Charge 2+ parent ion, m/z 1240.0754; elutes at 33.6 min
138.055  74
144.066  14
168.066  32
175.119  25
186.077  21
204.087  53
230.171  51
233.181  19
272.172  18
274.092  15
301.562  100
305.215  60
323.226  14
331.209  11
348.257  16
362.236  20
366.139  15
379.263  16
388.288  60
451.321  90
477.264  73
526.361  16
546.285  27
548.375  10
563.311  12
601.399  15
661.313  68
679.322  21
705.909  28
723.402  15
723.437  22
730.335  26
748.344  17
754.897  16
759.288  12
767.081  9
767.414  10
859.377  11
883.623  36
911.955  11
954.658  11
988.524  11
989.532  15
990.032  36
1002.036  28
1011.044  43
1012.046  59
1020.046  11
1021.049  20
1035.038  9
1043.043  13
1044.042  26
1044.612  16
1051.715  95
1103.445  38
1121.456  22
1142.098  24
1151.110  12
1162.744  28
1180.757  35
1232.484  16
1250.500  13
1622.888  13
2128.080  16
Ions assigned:
m/z 451.321: y1 +K(tmtpro)
m/z 883.623: y2 +K(tmtpro)
m/z 954.658: y3 +A
m/z 1051.715: y4 +P
m/z 1180.757: y5 +E
m/z 362.236: b1 +(tmtpro)-G
m/z 477.264: b2 +D
m/z 759.288: b4 +S(ph)D
m/z 1162.744: y5-H2O
m/z 1622.888: y9-H3PO4
m/z 546.285: b3-H3PO4
m/z 661.313: b4-H3PO4
m/z 601.399: internal-PAK(tmtpro)
m/z 305.215: cleaved tag
Peptide matches:
1. (tmtpro)-GDS(ph)DS(ph)EEDEPAK(tmtpro)K(tmtpro) [very strong, 99%]
PTMs: a TMTpro tag on the N-terminus, phosphorylation on S3, phosphorylation on S5, a TMTpro tag on K12 and a TMTpro tag on K13 | Monoisotopic mass: 2478.1386 Da | Explained intensity: 33% | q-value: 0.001 | From protein: Papillary Renal Cell carcinoma (Translocation-associated) (Prcc, Q9EQC8) | Protein positions: 155-167 | Measured neutral mass: 2478.136 Da | Stretches of unproven order: S3-D4, S5-D8

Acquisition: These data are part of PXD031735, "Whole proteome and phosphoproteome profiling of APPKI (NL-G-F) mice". Organism(s): Mus musculus. Sample details: material: brain. enzyme=trypsin. Run on Q Exactive HF, fragmented with HCD.